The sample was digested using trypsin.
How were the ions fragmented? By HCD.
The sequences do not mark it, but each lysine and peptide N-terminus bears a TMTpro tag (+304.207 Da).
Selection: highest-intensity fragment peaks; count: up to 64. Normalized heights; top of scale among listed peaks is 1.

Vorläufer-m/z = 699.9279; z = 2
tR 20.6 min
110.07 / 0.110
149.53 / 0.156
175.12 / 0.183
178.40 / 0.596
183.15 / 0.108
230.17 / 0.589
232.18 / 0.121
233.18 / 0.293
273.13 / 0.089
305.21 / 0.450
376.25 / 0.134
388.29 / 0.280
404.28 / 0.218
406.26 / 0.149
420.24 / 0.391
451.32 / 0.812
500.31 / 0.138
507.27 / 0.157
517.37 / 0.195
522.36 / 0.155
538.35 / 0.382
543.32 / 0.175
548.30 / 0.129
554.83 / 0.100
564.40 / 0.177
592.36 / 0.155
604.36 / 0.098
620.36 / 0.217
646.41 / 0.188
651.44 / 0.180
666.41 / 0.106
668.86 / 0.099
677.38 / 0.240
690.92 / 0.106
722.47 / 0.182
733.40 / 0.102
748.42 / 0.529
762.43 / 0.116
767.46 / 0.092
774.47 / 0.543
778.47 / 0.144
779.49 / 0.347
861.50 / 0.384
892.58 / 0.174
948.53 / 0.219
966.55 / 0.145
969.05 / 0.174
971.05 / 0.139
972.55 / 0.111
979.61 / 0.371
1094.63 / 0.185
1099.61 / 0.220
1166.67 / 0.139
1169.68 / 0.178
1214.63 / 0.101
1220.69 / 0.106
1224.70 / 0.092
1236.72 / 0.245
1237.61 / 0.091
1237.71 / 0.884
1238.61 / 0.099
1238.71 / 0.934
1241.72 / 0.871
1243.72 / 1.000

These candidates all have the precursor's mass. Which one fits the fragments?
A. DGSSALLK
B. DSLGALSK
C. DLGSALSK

Option B, DSLGALSK. The number of matched b and y ions is 5 for A, 14 for B and 10 for C.

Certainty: confident
Fragment annotation: [(451.32, "y1"), (748.42, "b5"), (305.21, "tag ion"), (420.24, "b1"), (861.50, "b6"), (538.35, "y2"), (979.61, "y7"), (779.49, "y5"), (677.38, "b4"), (948.53, "b7"), (620.36, "b3"), (722.47, "y4"), (651.44, "y3"), (892.58, "y6"), (507.27, "b2"), (592.36, "a3"), (690.92, "precursor-H2O++")]